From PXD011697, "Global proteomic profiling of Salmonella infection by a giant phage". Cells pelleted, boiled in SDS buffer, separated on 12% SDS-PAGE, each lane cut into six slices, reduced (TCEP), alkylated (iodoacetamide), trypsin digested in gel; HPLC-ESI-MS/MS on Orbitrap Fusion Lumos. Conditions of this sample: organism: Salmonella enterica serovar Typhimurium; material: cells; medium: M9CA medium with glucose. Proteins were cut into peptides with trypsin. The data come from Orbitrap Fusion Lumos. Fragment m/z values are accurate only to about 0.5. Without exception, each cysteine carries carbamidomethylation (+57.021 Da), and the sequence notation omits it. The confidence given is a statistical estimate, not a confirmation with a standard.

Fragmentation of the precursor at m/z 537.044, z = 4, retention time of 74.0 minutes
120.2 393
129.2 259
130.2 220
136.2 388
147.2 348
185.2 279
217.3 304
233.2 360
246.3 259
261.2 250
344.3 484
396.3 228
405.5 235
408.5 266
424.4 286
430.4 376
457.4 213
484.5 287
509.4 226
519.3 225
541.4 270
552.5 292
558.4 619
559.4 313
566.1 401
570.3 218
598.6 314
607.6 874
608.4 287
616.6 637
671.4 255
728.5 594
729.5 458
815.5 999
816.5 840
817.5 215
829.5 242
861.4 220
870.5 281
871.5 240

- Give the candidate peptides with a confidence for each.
  KKYDFSTPYTVSGIQALVK
Probability: 0.99
Other candidates: -

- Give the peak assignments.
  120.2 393 immonium F
129.2 259 b2++ or y1-H2O+
130.2 220 unassigned
136.2 388 immonium Y
147.2 348 y1+
185.2 279 unassigned
217.3 304 unassigned
233.2 360 unassigned
246.3 259 y2+
261.2 250 unassigned
344.3 484 unassigned
396.3 228 unassigned
405.5 235 unassigned
408.5 266 y8++
424.4 286 unassigned
430.4 376 y4+
457.4 213 unassigned
484.5 287 b8++
509.4 226 unassigned
519.3 225 unassigned
541.4 270 y5-NH3+
552.5 292 unassigned
558.4 619 y5+
559.4 313 unassigned
566.1 401 b9++
570.3 218 unassigned
598.6 314 unassigned
607.6 874 b10-H2O++
608.4 287 unassigned
616.6 637 b10++
671.4 255 y6+
728.5 594 y7+
729.5 458 unassigned
815.5 999 y8+
816.5 840 unassigned
817.5 215 unassigned
829.5 242 unassigned
861.4 220 unassigned
870.5 281 b7+
871.5 240 unassigned

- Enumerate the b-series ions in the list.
  b7, b8, b9 and b10.

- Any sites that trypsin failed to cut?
  2, C-terminal to K1 and K2.

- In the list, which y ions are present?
  y1, y2, y4, y5, y6, y7 and y8.

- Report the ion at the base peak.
  m/z 815.5 is labelled y8+, which refers to the last 8 residues (SGIQALVK), charge 1+.